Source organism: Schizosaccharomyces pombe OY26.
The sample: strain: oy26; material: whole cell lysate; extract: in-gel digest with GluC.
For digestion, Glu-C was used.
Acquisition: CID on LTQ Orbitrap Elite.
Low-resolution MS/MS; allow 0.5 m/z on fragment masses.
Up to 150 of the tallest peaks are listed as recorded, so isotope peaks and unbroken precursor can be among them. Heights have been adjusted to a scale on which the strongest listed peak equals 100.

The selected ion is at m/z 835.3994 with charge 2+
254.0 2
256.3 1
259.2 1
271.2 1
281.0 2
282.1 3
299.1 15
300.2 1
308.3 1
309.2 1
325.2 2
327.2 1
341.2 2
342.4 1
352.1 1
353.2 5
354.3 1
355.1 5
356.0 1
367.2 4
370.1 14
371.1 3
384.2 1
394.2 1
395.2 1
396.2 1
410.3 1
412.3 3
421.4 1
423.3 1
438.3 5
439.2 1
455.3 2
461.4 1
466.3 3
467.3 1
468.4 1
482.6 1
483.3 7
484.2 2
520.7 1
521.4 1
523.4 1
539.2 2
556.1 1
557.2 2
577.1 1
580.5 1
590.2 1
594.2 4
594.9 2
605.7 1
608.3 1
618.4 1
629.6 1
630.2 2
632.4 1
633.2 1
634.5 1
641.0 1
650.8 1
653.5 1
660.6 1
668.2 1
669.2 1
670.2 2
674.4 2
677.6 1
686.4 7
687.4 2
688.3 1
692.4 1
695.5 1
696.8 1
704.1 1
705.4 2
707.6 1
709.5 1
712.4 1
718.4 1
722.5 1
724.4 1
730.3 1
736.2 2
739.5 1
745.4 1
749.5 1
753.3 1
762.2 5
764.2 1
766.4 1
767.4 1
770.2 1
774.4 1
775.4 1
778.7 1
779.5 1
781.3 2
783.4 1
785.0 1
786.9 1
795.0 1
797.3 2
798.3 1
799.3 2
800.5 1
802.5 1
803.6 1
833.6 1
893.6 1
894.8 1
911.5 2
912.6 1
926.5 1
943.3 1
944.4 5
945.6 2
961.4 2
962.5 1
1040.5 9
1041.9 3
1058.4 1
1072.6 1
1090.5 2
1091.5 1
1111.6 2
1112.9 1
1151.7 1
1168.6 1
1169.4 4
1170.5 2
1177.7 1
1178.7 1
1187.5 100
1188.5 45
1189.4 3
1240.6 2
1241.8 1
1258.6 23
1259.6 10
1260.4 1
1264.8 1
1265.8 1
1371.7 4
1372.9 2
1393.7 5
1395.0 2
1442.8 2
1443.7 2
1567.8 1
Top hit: INALAPEQPKDSEEE (prob. 0.99)
Molecular formula: C70H112N18O29 | Precursor error: -0.0 ppm | Explained intensity: 56% | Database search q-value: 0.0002 | Source protein: Monothiol glutaredoxin-5, mitochondrial (grx5, Q9HDW8) | Taxon: Schizosaccharomyces pombe | Order not shown by the fragments: I1-N2, P6-E7, Q8-E13
Peaks accounted for:
282.1,b3-NH3
299.1,b3
412.3,b4
455.3,a5
466.3,b5-NH3
483.3,b5
484.2,b5 13C
686.4,y12++
944.4,y8-NH3
961.4,y8
962.5,y8 13C
1169.4,y10-H2O
1187.5,y10
1188.5,y10 13C
1258.6,y11
1259.6,y11 13C
1371.7,y12
1393.7,b13
1442.8,y13
1443.7,y13 13C